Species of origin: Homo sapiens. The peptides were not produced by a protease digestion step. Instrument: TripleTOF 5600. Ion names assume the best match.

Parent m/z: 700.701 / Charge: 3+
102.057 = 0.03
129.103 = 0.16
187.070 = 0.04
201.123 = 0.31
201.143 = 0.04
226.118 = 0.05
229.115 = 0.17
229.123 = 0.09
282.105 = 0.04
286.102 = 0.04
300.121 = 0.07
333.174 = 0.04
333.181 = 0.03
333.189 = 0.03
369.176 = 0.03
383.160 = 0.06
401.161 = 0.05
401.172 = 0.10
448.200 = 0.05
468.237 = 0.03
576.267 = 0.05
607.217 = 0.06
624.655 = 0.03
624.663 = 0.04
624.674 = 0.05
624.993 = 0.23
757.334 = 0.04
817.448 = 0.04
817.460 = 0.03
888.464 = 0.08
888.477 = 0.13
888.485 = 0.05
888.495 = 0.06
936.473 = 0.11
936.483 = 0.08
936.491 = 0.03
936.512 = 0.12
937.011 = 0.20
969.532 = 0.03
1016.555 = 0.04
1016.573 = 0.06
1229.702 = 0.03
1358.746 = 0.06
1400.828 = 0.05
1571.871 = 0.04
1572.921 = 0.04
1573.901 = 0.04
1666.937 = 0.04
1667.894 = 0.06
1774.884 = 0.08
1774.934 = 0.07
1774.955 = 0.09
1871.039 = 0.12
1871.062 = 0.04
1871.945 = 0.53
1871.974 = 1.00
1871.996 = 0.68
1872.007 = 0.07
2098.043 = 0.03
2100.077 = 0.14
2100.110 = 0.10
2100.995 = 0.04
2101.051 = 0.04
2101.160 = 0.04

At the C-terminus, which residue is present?
Glycine, G.

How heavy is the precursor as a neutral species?
First m/z − 1.00728, then × 3: 2099.081 Da.

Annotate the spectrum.
y3 +KEG at 333.174; y4 +D at 448.200; y5 +Q at 576.267; y7 +KI at 817.448; y8 +A at 888.477; y9 +K at 1016.573; y11 +NV at 1229.702; y12 +E at 1358.746; y14 +TI at 1572.921; y16 +SD at 1774.934; y17 +P at 1871.974; y17^2 at 936.491; y17^3 at 624.663; b2 +VE at 229.115; y2-18 at 187.070; a2 at 201.123; precursor at 2100.077; PSD-18 internal at 282.105; PSD internal at 300.121; PSDT internal at 401.172; immonium E at 102.057; y14 isotope at 1573.901; precursor isotope at 2101.051

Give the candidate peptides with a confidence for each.
  VEPSDTIENVKAKIQDKEG 99%